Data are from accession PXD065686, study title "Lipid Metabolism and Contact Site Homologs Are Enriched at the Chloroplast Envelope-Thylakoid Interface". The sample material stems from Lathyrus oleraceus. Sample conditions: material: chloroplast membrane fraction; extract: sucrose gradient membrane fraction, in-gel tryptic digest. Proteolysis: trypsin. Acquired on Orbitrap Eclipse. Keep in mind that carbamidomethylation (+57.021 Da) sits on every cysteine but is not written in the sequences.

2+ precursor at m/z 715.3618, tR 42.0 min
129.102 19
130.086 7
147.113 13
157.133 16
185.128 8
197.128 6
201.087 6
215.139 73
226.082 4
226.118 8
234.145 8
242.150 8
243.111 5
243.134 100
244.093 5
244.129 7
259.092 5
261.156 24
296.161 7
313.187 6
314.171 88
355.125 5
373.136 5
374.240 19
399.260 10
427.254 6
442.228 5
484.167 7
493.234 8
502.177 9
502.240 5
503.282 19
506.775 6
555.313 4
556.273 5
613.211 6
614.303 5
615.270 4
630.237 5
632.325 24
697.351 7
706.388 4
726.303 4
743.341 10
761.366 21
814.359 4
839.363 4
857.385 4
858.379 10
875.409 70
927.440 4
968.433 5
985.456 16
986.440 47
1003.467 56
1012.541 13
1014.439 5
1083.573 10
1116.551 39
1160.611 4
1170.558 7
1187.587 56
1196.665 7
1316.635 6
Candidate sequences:
1) LEALQNEEELNK (prob. 99%)
Elemental formula: C60H100N16O24
Mass error: -0.4 ppm
Explained intensity: 86%
Source protein: Sister chromatid cohesion protein 1 (KIW84_050274, A0A9D4WI47)
Precursor neutral mass: 1428.709 Da
Residues whose order the peaks leave open: none
Peak labels: 129.102: y(1)-H2O+; 130.086: y(1)-NH3+; 147.113: y(1)+; 157.133: int(AL-CO); 185.128: int(AL); 201.087: int(EA); 215.139: a(2)+; 226.082: int(NE-H2O); 242.150: int(LQ); 243.111: int(QN); 243.134: b(2)+; 244.093: int(NE); 244.129: y(2)-NH3+; 259.092: int(EE); 261.156: y(2)+; 296.161: b(3)-H2O+; 313.187: int(ALQ); 314.171: b(3)+; 355.125: int(NEE-H2O); 373.136: int(NEE); 374.240: y(3)+; 399.260: a(4)+; 427.254: b(4)+; 442.228: int(EALQ); 493.234: y(8)-H2O++; 502.177: int(NEEE); 502.240: y(8)++; 503.282: y(4)+; 555.313: b(5)+; 632.325: y(5)+; 761.366: y(6)+; 858.379: y(7)-NH3+; 875.409: y(7)+; 927.440: b(8)+; 985.456: y(8)-H2O+; 986.440: y(8)-NH3+; 1003.467: y(8)+; 1116.551: y(9)+; 1170.558: y(10)-NH3+; 1187.587: y(10)+; 1316.635: y(11)+